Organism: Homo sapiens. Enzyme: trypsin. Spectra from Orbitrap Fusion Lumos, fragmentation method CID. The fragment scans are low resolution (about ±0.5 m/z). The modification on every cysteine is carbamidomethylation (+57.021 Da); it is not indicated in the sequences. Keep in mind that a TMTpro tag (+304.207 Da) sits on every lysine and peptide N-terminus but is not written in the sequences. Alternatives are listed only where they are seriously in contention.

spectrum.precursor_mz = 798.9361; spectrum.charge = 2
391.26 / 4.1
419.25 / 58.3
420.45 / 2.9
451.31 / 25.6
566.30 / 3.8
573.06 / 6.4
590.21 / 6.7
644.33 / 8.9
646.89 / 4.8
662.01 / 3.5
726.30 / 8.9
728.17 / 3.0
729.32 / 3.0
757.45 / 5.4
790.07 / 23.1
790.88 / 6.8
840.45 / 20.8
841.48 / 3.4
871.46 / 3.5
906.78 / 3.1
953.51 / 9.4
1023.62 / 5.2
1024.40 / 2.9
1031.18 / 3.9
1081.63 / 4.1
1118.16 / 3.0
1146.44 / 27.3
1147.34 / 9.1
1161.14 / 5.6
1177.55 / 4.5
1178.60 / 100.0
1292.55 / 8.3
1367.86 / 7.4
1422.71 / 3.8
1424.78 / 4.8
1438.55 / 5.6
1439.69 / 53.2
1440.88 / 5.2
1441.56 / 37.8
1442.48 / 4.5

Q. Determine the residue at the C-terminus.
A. The residue is lysine (K).

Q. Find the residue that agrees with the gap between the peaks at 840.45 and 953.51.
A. Gap 113.06: leucine or isoleucine (L/I), residue mass 113.08.

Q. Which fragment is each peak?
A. 391.26 (a1), 419.25 (b1), 451.31 (y1), 566.30 (y2), 644.33 (b4), 726.30 (y3), 757.45 (b5), 790.07 (p-H2O^2+), 840.45 (y4), 841.48 (y4 iso1), 871.46 (b6), 953.51 (y5), 1081.63 (y7), 1146.44 (b8), 1147.34 (b8 iso1), 1178.60 (y8)

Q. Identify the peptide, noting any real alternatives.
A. {"NPGALNCDK": "99%"}